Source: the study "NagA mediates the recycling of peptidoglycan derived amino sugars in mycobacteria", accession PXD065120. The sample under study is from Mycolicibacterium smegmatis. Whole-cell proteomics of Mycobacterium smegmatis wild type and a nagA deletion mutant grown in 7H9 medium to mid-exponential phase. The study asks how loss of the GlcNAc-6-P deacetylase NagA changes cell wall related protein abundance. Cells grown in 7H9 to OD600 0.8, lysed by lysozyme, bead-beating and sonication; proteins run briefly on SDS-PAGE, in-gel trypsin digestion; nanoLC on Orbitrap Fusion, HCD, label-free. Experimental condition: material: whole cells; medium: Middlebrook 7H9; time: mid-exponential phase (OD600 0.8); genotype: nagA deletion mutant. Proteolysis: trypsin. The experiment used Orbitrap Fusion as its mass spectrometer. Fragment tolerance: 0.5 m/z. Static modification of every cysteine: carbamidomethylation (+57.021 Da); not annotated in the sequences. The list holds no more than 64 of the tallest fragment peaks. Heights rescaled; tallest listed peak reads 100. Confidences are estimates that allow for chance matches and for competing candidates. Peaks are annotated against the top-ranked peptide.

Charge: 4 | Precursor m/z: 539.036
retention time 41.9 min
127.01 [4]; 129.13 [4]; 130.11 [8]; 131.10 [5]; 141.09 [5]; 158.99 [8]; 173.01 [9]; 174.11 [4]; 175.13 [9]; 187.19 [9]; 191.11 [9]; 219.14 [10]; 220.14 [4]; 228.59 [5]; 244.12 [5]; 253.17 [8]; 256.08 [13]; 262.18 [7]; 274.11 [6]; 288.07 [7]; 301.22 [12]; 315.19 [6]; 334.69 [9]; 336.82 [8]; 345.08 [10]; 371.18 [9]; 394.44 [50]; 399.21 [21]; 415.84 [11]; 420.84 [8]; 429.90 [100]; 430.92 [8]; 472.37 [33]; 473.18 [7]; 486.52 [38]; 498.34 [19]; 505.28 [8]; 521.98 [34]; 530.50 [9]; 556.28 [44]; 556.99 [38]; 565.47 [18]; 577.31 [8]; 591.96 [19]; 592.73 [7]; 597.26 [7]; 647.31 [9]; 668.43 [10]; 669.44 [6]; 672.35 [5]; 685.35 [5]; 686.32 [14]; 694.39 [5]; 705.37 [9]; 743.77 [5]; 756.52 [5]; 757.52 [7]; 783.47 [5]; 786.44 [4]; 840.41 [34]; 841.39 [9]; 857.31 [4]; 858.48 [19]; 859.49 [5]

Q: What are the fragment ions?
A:
130.11 y(1)-NH3
244.12 y(2)-H2O
256.08 b(2)
262.18 y(2)
301.22 b(5)²⁺
334.69 y(6)²⁺
394.44 b(7)²⁺
399.21 y(3)
420.84 y(8)²⁺ or b(8)-H2O²⁺
429.90 b(8)²⁺
486.52 b(9)²⁺
498.34 y(4)
521.98 b(10)²⁺
556.28 y(11)²⁺
565.47 b(11)²⁺
591.96 y(12)²⁺ or b(12)-H2O²⁺
597.26 y(5)
668.43 y(6)
669.44 y(6) iso1
672.35 b(6)
686.32 b(14)²⁺
783.47 y(7)
840.41 y(8)
858.48 b(8)
859.49 b(8) iso1

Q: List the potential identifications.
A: RVHAHADAIASALGDAVVHDK
Posterior probability: 99%

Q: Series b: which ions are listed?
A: b2, b5, b6, b7, b8, b9, b10, b11 and b14.

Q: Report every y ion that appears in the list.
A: y2, y3, y4, y5, y6, y7, y8 and y11.

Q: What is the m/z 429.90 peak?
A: The peak at m/z 429.90 is b(8)²⁺: the first 8 residues (RVHAHADA), charge 2+.